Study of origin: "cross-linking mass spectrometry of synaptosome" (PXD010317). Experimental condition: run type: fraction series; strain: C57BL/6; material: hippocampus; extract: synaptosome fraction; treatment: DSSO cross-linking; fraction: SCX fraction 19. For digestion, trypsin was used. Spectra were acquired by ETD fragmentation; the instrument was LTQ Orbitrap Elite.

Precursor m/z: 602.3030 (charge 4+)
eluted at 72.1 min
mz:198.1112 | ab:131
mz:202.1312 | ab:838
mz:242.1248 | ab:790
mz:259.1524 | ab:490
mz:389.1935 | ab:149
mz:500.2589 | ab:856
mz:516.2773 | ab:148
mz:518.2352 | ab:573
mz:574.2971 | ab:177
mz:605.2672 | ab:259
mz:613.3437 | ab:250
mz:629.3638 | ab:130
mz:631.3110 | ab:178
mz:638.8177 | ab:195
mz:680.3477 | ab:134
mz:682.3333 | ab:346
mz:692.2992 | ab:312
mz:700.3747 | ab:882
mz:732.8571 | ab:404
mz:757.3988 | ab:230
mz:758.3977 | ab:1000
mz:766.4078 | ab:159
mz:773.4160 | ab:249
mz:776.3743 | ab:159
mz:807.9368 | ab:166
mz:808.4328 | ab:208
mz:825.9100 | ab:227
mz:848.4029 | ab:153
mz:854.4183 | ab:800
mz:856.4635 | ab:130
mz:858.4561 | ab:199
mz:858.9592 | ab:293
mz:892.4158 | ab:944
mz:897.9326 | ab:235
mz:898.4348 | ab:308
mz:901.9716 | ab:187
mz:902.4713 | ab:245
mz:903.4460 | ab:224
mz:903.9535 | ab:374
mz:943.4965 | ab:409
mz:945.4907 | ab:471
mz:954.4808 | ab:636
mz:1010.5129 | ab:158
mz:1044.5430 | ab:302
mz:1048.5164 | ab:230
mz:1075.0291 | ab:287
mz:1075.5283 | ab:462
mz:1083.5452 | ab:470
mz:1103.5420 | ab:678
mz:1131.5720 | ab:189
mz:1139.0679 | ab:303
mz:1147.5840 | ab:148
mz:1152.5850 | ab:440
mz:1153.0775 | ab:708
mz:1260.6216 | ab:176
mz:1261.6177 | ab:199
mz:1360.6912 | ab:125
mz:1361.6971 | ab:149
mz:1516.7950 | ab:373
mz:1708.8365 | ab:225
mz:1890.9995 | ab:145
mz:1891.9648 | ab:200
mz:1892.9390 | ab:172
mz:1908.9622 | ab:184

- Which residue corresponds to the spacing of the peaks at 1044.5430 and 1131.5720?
  A difference of 87.0290 is observed; it matches serine (S), residue mass 87.0320.

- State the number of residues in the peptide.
  24 residues.

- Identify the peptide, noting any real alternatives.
  - SHFESSTVRVESTSVGSISPGGAK: confident, 99%

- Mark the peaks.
  516.2773: y(6); 629.3638: y(7); 773.4160: y(9); 202.1312: z(2); 259.1524: z(3); 500.2589: z(6); 613.3437: z(7); 700.3747: z(8); 757.3988: z(9); 856.4635: z(10); 943.4965: z(11); 1044.5430: z(12); 1131.5720: z(13); 1260.6216: z(14); 680.3477: z(15)^2; 758.3977: z(16)^2; 807.9368: z(17)^2; 858.4561: z(18)^2; 901.9716: z(19)^2; 945.4907: z(20)^2; 1083.5452: z(22)^2; 242.1248: c(2); 389.1935: c(3); 518.2352: c(4); 605.2672: c(5); 692.2992: c(6); 892.4158: c(8); 1048.5164: c(9); 1147.5840: c(10); 574.2971: c(10)^2; 638.8177: c(11)^2; 682.3333: c(12)^2; 732.8571: c(13)^2; 776.3743: c(14)^2; 825.9100: c(15)^2; 854.4183: c(16)^2; 897.9326: c(17)^2; 954.4808: c(18)^2; 1075.0291: c(21)^2; 1103.5420: c(22)^2; 1139.0679: c(23)^2; 1360.6912: z(15)+H; 1516.7950: z(16)+H; 808.4328: z(17)^2+i; 858.9592: z(18)^2+i; 898.4348: c(17)^2+i; 902.4713: z(19)^2+i; 1075.5283: c(21)^2+i; 1261.6177: z(14)+i; 1361.6971: z(15)+H+i

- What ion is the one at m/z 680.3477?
  The identity of the m/z 680.3477 peak is z(15)^2: the last 15 residues (VESTSVGSISPGGAK), charge 2+.

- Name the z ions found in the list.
  z2, z3, z6, z7, z8, z9, z10, z11, z12, z13, z14, z15, z16, z17, z18, z19, z20 and z22.